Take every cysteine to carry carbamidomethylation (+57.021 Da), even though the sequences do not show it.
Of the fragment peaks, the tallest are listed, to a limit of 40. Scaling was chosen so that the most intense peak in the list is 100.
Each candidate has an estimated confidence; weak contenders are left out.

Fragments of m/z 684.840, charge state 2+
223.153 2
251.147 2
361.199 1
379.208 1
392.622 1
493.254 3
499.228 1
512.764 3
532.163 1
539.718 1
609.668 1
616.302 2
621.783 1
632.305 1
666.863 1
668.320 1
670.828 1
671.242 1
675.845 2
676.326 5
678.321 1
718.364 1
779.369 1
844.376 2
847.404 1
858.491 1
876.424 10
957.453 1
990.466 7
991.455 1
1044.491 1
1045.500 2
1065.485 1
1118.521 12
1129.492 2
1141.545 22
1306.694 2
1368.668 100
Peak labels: 223.153 a2, 251.147 b2, 361.199 b3-H2O, 379.208 b3, 493.254 b4, 616.302 y10^2+, 676.326 prec-NH3^2+, 718.364 b6, 779.369 y6, 847.404 b7, 876.424 y7, 990.466 y8, 1118.521 y9, 1368.668 prec
Peptide: HIQNPQEFAER - 99%
PTMs: none; Molecular formula: C59H89N19O19; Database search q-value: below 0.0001; Protein: 3-hydroxy-3-methylglutaryl coenzyme A reductase (SAMN05444388_101523, A0A1M5GR14); Neutral mass: 1367.665 Da; Residues whose order the peaks leave open: F8-R11

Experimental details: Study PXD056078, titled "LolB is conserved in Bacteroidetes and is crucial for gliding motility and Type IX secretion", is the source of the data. The sample was sourced from Flavobacterium johnsoniae. Protease: trypsin. MS used: timsTOF Pro.